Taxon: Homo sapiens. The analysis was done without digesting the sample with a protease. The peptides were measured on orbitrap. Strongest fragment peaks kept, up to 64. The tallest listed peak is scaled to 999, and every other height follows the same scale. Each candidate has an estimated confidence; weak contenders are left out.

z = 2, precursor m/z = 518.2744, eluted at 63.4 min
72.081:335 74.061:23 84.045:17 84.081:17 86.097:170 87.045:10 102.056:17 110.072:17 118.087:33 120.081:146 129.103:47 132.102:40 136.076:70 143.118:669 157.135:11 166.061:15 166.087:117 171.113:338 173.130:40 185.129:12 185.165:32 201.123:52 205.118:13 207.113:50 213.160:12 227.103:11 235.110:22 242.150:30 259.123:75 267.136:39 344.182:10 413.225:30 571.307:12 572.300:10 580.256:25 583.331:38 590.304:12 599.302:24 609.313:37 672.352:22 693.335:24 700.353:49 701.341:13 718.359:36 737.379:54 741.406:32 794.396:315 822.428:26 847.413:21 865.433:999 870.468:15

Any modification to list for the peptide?
No, none to report.

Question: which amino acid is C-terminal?
F (phenylalanine).

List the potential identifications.
AVAGQRWTF
ID confidence: firm, 99%
Other possibilities: nothing close

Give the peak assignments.
865.433: y7+; 143.118: a2+; 171.113: b2+; 72.081: immonium V; 794.396: y6+; 120.081: immonium F; 166.087: y1+; 737.379: y5+; 267.136: y2+; 583.331: b6+; 609.313: y4+; 242.150: b3+; 413.225: int AGQR; 74.061: immonium T; 847.413: y7-H2O+; 84.045: immonium Q-NH3; 870.468: b8+

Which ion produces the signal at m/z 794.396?
Peak m/z 794.396 -> y6+: the last 6 residues (GQRWTF), charge 1+.

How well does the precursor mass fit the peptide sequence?
With a calculated m/z of 518.2722, the error comes to +4.3 ppm.